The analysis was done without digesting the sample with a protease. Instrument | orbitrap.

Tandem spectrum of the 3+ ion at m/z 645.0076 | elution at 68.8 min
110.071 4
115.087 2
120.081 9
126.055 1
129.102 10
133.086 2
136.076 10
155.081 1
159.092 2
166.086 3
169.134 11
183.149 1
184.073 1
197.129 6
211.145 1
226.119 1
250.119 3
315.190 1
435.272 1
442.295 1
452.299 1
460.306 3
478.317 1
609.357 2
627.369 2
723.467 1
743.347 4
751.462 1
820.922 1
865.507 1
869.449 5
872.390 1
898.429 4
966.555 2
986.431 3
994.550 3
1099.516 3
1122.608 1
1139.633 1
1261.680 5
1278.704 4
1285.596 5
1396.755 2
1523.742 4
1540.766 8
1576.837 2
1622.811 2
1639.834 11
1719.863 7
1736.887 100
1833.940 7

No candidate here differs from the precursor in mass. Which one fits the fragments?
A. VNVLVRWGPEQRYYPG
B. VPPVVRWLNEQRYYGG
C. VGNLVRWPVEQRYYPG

B fits best. b and y ion matches: 3 for A, 10 for B and 2 for C.

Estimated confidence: 99%
Fragment matches: 743.347 y6; 872.390 y7; 986.431 y8; 1099.516 y9; 1285.596 y10; 1540.766 y12; 1639.834 y13; 1736.887 y14; 1833.940 y15; 197.129 b2; 1523.742 y12-NH3; 1622.811 y13-NH3; 1719.863 y14-NH3; 169.134 a2; 452.299 internal PVVR; 751.462 internal PVVRWL; 136.076 Imm-Y; 159.092 Imm-W